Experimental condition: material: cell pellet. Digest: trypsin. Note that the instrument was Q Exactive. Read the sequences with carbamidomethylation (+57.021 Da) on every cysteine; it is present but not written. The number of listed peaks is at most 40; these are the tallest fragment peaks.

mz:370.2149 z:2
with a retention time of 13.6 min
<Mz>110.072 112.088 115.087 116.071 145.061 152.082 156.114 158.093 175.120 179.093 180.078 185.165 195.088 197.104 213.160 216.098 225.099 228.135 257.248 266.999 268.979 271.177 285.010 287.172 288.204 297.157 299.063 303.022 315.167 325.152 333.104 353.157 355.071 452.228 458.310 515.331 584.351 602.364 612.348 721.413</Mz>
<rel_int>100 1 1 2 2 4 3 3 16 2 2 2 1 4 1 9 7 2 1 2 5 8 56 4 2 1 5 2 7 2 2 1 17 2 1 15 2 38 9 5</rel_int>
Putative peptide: HSGAVIR
Posterior probability: 0.99
Close rivals: none
Bond coverage: 6 of 6
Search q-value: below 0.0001
Observed mass: 738.415 Da
Order not shown by the fragments: none
Fragment annotation:
ion	m/z
y1	175.12
y2	288.20
y4	458.31
y5	515.33
y6	602.36
b2	225.10
b4	353.16
b5	452.23
y1-NH3	158.09
y2-NH3	271.18
y6-H2O	584.35
a2	197.10
int. SG	145.06
int. VI-CO	185.17
int. VI	213.16
int. SGA	216.10
int. GAV	228.14
int. SGAV	315.17
imm H	110.07
imm R-NH3	112.09